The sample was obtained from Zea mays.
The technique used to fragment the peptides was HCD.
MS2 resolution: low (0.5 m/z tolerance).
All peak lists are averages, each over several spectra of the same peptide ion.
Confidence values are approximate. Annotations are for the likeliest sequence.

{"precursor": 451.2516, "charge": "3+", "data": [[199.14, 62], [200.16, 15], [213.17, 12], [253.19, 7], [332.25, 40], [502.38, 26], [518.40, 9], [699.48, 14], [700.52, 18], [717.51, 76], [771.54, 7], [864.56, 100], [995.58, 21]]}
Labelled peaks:
199.14 → b2
253.19 → b3-NH3
332.25 → y3
502.38 → y5
699.48 → y7-H2O
700.52 → y7-NH3
717.51 → y7
864.56 → y8
995.58 → y9
Proposed peptide: VVASMFNTVAGKK, 99%
Modified residues: none
Formula: C60H102N16O17S
Calculated mass: 1350.7330 Da
Order taken from the database: A3-S4, N7-T8, V9-A10, G11-K13